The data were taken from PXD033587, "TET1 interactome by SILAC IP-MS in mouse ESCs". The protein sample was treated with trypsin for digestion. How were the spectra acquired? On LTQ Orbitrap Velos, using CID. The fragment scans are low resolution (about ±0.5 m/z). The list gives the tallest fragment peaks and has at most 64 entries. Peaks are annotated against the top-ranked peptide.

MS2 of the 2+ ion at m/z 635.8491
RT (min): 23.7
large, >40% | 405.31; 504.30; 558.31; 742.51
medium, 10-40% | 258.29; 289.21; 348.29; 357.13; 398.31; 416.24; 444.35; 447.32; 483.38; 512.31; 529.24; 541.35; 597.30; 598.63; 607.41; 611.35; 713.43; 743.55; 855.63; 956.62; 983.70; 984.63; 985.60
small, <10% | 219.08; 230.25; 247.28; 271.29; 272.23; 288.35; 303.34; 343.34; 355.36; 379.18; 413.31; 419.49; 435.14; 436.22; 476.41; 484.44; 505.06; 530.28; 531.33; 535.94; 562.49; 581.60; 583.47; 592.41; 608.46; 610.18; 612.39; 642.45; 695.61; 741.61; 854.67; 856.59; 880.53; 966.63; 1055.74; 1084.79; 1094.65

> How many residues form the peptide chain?
The peptide has 11 residues.

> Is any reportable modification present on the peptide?
Yes. To report: a heavy SILAC label on R11.

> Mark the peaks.
y7 at 742.51 | y5 at 558.31 | y8 at 855.63 | y9 at 983.70 | b4 at 529.24 | y9-H2O(2+) at 483.38 | y7 iso1 at 743.55 | y4 at 444.35 | y6-H2O at 611.35 | y3 at 357.13 | b9 at 985.60 | b3 at 416.24 | y9 iso1 at 984.63 | b4-NH3 at 512.31 | y5-NH3 at 541.35 | b6 at 713.43 | b3-H2O at 398.31 | b4 iso1 at 530.28 | y10 at 1084.79 | b5 at 642.45 | y8 iso1 at 856.59 | y9-NH3 at 966.63

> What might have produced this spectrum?
1. WTQLLANSATR[Label:13C(6)15N(4)], 0.99

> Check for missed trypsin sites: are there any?
No site was missed.

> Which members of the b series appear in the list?
b3, b4, b5, b6 and b9.